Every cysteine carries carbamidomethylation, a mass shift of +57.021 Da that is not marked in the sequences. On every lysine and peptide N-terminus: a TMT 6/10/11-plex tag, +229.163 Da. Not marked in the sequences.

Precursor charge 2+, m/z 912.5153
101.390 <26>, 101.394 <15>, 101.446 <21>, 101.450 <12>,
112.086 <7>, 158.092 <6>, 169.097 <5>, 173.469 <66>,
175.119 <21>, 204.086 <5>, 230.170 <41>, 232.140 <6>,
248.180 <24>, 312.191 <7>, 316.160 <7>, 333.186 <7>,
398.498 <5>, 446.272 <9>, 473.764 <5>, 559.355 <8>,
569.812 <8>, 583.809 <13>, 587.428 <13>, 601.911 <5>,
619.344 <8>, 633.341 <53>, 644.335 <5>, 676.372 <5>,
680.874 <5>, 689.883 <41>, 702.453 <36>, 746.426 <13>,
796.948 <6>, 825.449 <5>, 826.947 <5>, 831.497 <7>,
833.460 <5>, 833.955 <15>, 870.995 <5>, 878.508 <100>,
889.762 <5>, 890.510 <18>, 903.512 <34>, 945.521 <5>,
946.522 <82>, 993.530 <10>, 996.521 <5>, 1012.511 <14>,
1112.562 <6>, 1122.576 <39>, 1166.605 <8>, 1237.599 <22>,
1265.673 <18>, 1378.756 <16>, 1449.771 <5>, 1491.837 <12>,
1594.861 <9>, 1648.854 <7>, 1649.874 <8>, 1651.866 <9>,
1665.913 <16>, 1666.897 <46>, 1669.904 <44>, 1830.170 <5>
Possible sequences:
* KDEDGYVIITGR (prob. 0.99)
Calculated monoisotopic mass: 1823.0195 Da
Share of listed intensity explained: 58%
Bonds covered: 10 of 11
Taxon: Chaetomium thermophilum
Stretches of unproven order: G5-Y6
Peak identities: 112.09 is immonium R-NH3; 158.09 is y1-NH3; 175.12 is y1; 230.17 is whole tag; 232.14 is y2; 316.16 is y3-NH3; 333.19 is y3; 446.27 is y4; 559.36 is y5; 583.81 is b6++; 587.43 is b1; 633.34 is b7++; 680.87 is b8-H2O++; 689.88 is b8++; 702.45 is b2; 746.43 is b9++; 796.95 is b10++; 831.50 is b3; 878.51 is y8; 903.51 is prec-H2O++; 946.52 is b4; 993.53 is y9; 1122.58 is y10; 1166.61 is b6; 1237.60 is y11; 1265.67 is b7; 1378.76 is b8; 1491.84 is b9

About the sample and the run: Biological source: Thermochaetoides thermophila. The sample: strain: CGMCC 3.17990; material: mycelium; medium: CCM medium; time: 3 days growth; temperature: 30, 50 and 55 °C mixed in one TMT set; fraction: 16. enzyme=trypsin. Measured on Q Exactive Plus (HCD).